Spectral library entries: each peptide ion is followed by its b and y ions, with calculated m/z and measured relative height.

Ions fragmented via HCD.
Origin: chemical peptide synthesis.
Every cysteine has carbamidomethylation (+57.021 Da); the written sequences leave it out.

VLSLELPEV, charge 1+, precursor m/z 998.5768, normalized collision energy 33
(213.160,0.290) b2+
(247.129,0.070) y2+
(300.192,0.280) b3+
(344.182,1.000) y3+
(413.276,0.100) b4+
(457.266,0.220) y4+
(542.318,0.360) b5+
(655.403,0.050) b6+

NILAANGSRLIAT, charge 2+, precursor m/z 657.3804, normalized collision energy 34
(120.066,0.090) y1+
(191.103,0.090) y2+
(228.134,1.000) b2+
(341.218,0.440) b3+
(412.255,0.100) b4+
(449.249,0.070) b9++
(483.293,0.030) b5+
(505.791,0.010) b10++
(573.372,0.020) y5+
(660.404,0.050) y6+
(717.425,0.160) y7+
(831.468,0.290) y8+
(897.490,0.090) b9+
(902.505,0.490) y9+
(973.543,0.660) y10+
(1010.574,0.140) b10+
(1086.627,0.550) y11+
(1123.658,0.070) b11+
(1194.695,0.010) b12+

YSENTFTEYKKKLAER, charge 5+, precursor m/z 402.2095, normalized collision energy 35
(175.119,1.000) y1+
(188.103,0.020) y3++
(244.645,0.020) y4++
(251.103,0.180) b2+
(304.162,0.160) y2+
(308.692,0.090) y5++
(345.882,0.120) y8+++
(372.740,0.190) y6++
(375.199,0.630) y3+
(380.145,0.060) b3+
(388.896,0.020) y9+++
(422.579,0.240) y10+++
(436.787,0.280) y7++
(471.601,0.030) y11+++
(488.283,0.720) y4+
(494.188,0.040) b4+
(518.319,0.530) y8++
(582.840,0.190) y9++
(595.236,0.020) b5+
(616.378,0.510) y5+
(633.364,0.310) y10++
(706.898,0.030) y11++
(744.473,0.350) y6+
(872.568,0.080) y7+
(1035.631,0.030) y8+

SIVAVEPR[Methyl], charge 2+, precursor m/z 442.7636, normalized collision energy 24
(201.123,0.590) b2+
(257.653,0.030) y4++
(286.187,0.220) y2+
(293.171,0.010) y5++
(300.192,0.190) b3+
(342.706,0.190) y6++
(371.229,0.070) b4+
(415.230,0.160) y3+
(514.298,0.460) y4+
(585.336,0.750) y5+
(684.404,1.000) y6+

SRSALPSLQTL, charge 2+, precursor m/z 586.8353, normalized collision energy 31
(132.102,0.190) y1+
(233.150,0.580) y2+
(306.677,0.060) b6++
(331.172,0.040) b3+
(350.193,0.070) b7++
(361.208,0.070) y3+
(402.210,0.090) b4+
(406.735,0.100) b8++
(515.294,1.000) b5+
(521.288,0.110) b10++
(658.377,0.110) y6+
(699.378,0.660) b7+
(812.462,0.800) b8+
(940.521,0.880) b9+

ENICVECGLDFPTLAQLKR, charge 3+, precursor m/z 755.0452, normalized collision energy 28
(175.119,0.120) y1+
(244.093,0.530) b2+
(303.214,0.040) y2+
(308.200,0.020) y5++
(357.177,0.160) b3+
(364.742,0.020) y6++
(416.298,0.060) y3+
(463.793,0.270) y8++
(517.208,0.080) b4+
(537.327,0.180) y9++
(544.357,0.080) y4+
(594.840,0.070) y10++
(615.394,0.160) y5+
(616.276,0.060) b5+
(651.382,0.040) y11++
(679.893,0.220) y12++
(728.478,0.060) y6+
(745.319,0.030) b6+
(759.909,0.540) y13++
(824.430,0.890) y14++
(829.525,0.080) y7+
(873.964,0.900) y15++
(926.578,0.780) y8+
(953.979,1.000) y16++
(962.371,0.020) b8+
(1010.521,0.270) y17++
(1073.647,0.260) y9+
(1188.674,0.200) y10+
(1190.482,0.040) b10+
(1301.758,0.020) y11+
(1358.779,0.080) y12+
(1518.810,0.040) y13+
(1647.852,0.030) y14+

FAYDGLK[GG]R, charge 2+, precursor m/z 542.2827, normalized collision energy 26
(175.119,0.070) y1+
(219.113,0.490) b2+
(294.185,0.010) y4++
(382.176,0.060) b3+
(417.257,0.080) y2+
(433.230,0.440) y6++
(468.749,0.120) y7++
(497.203,0.070) b4+
(530.341,0.060) y3+
(587.362,0.390) y4+
(702.389,0.570) y5+
(865.453,1.000) y6+
(909.446,0.020) b7+
(936.490,0.220) y7+

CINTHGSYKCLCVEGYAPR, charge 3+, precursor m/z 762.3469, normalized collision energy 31
(175.119,0.180) y1+
(272.172,0.190) y2+
(274.122,0.400) b2+
(343.209,0.200) y3+
(388.165,0.170) b3+
(506.272,0.070) y4+
(531.245,0.060) b9++
(563.294,0.730) y5+
(611.261,0.280) b10++
(626.271,0.070) b5+
(667.803,0.140) b11++
(676.826,0.120) y11++
(683.293,0.070) b6+
(692.336,1.000) y6+
(747.818,0.060) b12++
(791.405,0.580) y7+
(830.385,0.330) y14++
(898.914,0.310) y15++
(933.388,0.250) b8+
(949.438,0.250) y16++
(951.435,0.890) y8+
(1006.459,0.330) y17++
(1061.483,0.200) b9+
(1064.519,0.370) y9+
(1224.550,0.240) y10+

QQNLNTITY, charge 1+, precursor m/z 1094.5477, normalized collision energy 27
(257.124,0.667) b2+
(283.129,0.103) y2+
(371.167,0.846) b3+
(484.251,1.000) b4+
(598.294,0.487) b5+
(699.342,0.744) b6+
(812.426,0.846) b7+
(913.474,0.256) b8+